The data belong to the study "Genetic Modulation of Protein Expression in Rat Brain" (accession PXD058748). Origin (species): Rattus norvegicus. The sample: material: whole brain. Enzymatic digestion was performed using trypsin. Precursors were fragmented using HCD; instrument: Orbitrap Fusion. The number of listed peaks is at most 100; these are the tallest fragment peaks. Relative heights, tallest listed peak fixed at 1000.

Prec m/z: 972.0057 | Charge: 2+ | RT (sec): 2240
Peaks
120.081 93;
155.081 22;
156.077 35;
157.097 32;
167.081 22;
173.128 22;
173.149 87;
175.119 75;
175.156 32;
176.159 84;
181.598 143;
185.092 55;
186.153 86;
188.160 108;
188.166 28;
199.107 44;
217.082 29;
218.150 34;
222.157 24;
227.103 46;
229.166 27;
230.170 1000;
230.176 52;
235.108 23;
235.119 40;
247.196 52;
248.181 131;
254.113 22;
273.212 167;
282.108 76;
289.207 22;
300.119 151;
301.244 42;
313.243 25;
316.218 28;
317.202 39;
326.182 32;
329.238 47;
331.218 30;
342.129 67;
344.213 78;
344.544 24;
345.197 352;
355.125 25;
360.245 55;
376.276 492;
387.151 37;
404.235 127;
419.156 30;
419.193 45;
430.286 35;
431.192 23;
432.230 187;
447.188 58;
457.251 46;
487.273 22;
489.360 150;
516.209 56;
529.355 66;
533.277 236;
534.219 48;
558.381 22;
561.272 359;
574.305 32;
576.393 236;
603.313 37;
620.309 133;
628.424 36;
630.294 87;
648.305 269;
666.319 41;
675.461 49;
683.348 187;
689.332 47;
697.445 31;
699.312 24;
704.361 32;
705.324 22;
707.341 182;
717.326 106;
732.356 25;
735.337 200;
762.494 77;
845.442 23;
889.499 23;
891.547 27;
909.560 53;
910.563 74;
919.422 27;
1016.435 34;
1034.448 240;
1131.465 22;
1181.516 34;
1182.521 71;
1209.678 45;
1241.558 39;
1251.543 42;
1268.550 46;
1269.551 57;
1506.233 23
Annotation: 376.28 y1 +K(+229.16), 489.36 y2 +L, 576.39 y3 +S, 675.46 y4 +V, 762.49 y5 +S, 909.56 y6 +F, 345.20 b1 +(+229.16)-D, 432.23 b2 +S, 561.27 b3 +E, 648.31 b4 +S, 735.34 b5 +S, 919.42 b7 +PS, 1034.45 b8 +D, 1181.52 b9 +F, 1268.55 b10 +S, 558.38 y3-18, 891.55 y6-18, 630.29 b4-18, 717.33 b5-18, 1016.44 b8-18, 317.20 a1, 404.24 a2, 533.28 a3, 620.31 a4, 707.34 a5, 157.10 internal-SP-28, 167.08 internal-SP-18, 185.09 internal-SP, 217.08 internal-SE, 235.11 internal-FS, 282.11 internal-PSD-18, 300.12 internal-PSD, 387.15 internal-SPSD, 447.19 internal-PSDF, 534.22 internal-PSDFS, 120.08 imm F, 230.17 tag ion, 1269.55 b10 13C
Candidate sequences:
1) (+229.16)-DSESSPSDFSVSLK(+229.16), 99%
Mods: a TMT 6/10/11-plex tag on the N-terminus and a TMT 6/10/11-plex tag on K14
Molecular formula: C78[13C]8H137N17[15N]2O31
Precursor mass error: +1.6 ppm
Share of listed intensity explained: 64%
Bond coverage: 12 of 13
Protein's organism: Rattus norvegicus
Observed mass: 1941.997 Da
Order not fixed by the main ion series: P6-S7